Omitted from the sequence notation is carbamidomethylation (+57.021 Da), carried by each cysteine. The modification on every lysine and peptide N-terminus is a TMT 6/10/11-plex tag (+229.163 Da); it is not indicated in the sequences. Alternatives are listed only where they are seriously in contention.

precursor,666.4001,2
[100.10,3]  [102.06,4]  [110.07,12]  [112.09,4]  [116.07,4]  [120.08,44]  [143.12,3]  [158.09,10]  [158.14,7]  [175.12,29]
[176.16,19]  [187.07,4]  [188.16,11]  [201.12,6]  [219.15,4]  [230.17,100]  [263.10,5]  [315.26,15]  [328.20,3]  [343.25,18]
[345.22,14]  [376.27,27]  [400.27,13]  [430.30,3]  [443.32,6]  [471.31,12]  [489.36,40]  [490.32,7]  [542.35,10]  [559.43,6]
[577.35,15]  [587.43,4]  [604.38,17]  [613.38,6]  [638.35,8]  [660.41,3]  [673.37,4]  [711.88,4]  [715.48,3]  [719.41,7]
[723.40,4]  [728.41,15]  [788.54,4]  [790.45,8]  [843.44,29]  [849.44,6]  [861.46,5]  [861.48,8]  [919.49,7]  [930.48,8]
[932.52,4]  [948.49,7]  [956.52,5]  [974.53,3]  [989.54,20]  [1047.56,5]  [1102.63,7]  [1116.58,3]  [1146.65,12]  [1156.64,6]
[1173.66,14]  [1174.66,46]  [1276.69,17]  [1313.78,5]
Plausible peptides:
1. LGAAADDLK: almost certain
Modifications: only the fixed ones | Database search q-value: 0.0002 | Observed mass: 1330.786 Da | Order not fixed by the main ion series: none
Annotation:
[100.10,3][n/a]  [102.06,4][n/a]  [110.07,12][n/a]  [112.09,4][n/a]  [116.07,4][n/a]  [120.08,44][n/a]  [143.12,3][n/a]  [158.09,10][n/a]  [158.14,7][n/a]  [175.12,29][n/a]
[176.16,19][n/a]  [187.07,4][n/a]  [188.16,11][n/a]  [201.12,6][n/a]  [219.15,4][n/a]  [230.17,100][cleaved tag]  [263.10,5][n/a]  [315.26,15][a1]  [328.20,3][n/a]  [343.25,18][b1]
[345.22,14][n/a]  [376.27,27][y1]  [400.27,13][b2]  [430.30,3][n/a]  [443.32,6][a3]  [471.31,12][b3]  [489.36,40][y2]  [490.32,7][n/a]  [542.35,10][b4]  [559.43,6][n/a]
[577.35,15][n/a]  [587.43,4][n/a]  [604.38,17][y3]  [613.38,6][b5]  [638.35,8][n/a]  [660.41,3][n/a]  [673.37,4][n/a]  [711.88,4][n/a]  [715.48,3][n/a]  [719.41,7][y4]
[723.40,4][n/a]  [728.41,15][b6]  [788.54,4][n/a]  [790.45,8][y5]  [843.44,29][b7]  [849.44,6][n/a]  [861.46,5][n/a]  [861.48,8][y6]  [919.49,7][n/a]  [930.48,8][n/a]
[932.52,4][y7]  [948.49,7][n/a]  [956.52,5][b8]  [974.53,3][n/a]  [989.54,20][y8]  [1047.56,5][n/a]  [1102.63,7][n/a]  [1116.58,3][n/a]  [1146.65,12][n/a]  [1156.64,6][n/a]
[1173.66,14][n/a]  [1174.66,46][n/a]  [1276.69,17][n/a]  [1313.78,5][n/a]

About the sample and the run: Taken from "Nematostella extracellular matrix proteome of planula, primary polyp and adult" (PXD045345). The sample material stems from Nematostella vectensis. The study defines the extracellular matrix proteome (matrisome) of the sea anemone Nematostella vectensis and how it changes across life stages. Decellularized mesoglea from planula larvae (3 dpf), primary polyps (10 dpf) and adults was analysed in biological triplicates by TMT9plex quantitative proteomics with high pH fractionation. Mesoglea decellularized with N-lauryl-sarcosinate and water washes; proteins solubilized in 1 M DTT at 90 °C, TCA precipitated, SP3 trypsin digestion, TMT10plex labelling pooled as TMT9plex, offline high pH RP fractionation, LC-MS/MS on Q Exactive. Recorded for this sample: material: decellularized mesoglea (extracellular matrix). The proteins underwent trypsin digestion. Instrument used: Q Exactive.